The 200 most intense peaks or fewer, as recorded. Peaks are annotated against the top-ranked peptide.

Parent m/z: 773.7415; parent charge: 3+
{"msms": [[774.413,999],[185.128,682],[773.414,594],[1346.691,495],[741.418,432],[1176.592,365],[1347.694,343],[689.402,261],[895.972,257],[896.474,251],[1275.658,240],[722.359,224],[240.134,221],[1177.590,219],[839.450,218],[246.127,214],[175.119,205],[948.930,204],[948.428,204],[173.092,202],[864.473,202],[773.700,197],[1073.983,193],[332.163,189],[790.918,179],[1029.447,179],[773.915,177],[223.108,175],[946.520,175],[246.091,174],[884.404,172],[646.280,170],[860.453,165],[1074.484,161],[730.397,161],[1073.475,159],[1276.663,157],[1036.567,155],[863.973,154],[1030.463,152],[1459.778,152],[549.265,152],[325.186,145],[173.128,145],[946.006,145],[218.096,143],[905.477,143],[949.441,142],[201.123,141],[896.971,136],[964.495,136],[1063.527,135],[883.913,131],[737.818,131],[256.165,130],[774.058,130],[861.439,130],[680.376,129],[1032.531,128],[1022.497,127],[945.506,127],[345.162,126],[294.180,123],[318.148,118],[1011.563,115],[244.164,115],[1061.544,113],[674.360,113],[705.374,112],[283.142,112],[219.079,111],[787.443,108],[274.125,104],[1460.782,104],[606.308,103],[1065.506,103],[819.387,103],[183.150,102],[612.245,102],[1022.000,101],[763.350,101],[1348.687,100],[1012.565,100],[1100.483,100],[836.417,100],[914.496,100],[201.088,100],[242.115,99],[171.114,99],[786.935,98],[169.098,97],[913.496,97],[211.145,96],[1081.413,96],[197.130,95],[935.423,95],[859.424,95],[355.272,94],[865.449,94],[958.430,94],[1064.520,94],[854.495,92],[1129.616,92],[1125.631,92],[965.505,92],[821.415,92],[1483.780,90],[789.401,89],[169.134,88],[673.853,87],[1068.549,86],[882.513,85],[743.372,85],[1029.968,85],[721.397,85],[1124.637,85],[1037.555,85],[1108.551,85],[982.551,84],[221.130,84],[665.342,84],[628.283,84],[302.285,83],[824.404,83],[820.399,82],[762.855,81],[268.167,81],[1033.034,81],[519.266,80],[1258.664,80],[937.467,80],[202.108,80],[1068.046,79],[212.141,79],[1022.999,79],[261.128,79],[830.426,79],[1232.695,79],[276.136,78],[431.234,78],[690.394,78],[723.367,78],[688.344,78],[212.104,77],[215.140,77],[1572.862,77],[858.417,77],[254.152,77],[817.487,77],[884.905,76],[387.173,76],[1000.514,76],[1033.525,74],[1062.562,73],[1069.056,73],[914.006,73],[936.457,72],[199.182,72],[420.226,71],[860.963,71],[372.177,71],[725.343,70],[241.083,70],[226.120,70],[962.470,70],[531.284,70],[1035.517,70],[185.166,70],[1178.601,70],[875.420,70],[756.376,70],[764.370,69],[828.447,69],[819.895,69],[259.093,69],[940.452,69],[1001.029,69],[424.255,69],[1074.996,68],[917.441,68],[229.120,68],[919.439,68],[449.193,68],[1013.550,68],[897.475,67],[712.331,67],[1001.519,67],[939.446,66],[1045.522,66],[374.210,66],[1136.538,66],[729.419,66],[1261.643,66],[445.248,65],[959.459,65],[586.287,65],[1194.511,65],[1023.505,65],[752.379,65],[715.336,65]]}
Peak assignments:
ion	m/z
y(2) +FK	294.180
y(4)²⁺ +QL	268.167
y(6) +GP	689.402
y(7) +K	817.487
y(9)²⁺ +DE	531.284
y(10) +D	1176.592
y(11) +V	1275.658
y(12) +A	1346.691
y(12)²⁺	673.853
y(13) +I	1459.778
y(13)²⁺	730.397
y(14) +L	1572.862
y(14)²⁺	786.935
y(16)²⁺ +AM[Oxidation]	895.972
y(17)²⁺ +V	945.506
y(18)²⁺ +C[Propionamide]	1032.531
y(19)²⁺ +A	1068.046
b(2) +AL	185.128
b(3) +A	256.165
b(12)	1258.664
y(12)-NH3²⁺	665.342
y(13)-H2O²⁺	721.397
y(16)-CH4SO²⁺	863.973
internal-GPQ	283.142
internal-VAM[Oxidation]	318.148
internal-AM[Oxidation]L	332.163
internal-AC[Propionamide]V	345.162
internal-M[Oxidation]LI	374.210
internal-VAM[Oxidation]L	431.234
internal-AM[Oxidation]LI	445.248
y(12)²⁺ iso1	674.360
y(14)²⁺ iso1	787.443
y(16)-CH4SO²⁺ iso1	864.473
y(16)²⁺ iso1	896.474
y(16)²⁺ iso2	896.971
y(16)²⁺ iso3	897.475
y(17)²⁺ iso1	946.006
y(18)²⁺ iso1	1033.034
y(19)²⁺ iso1	1068.549
y(19)²⁺ iso2	1069.056
y(10) iso1	1177.590
y(10) iso2	1178.601
y(11) iso1	1276.663
y(12) iso1	1347.694
y(12) iso2	1348.687
y(13) iso1	1460.782
Proposed peptide: ALAC[Propionamide]VAM[Oxidation]LIAVDDEKGPQLFK (probable, 90%)
Calculated monoisotopic mass: 2318.2014 Da
Intensity explained: 29%
Bond coverage: 14 of 20
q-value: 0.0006
Protein's organism: Ectocarpus siliculosus
Neutral mass: 2318.203 Da
Order not shown by the fragments: A1-L2, A6-M7, D13-E14, G16-P17, Q18-L19, F20-K21

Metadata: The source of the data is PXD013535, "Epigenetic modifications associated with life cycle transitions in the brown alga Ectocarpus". In terms of species, the sample is from Ectocarpus siliculosus. The sample: strain: Ec32; material: histones from isolated nuclei; extract: acid-extracted histones, SDS-PAGE gel band, protease digest. Proteolysis was carried out with trypsin. Mass spectrometer: Q Exactive HF-X. Fragmentation method: HCD.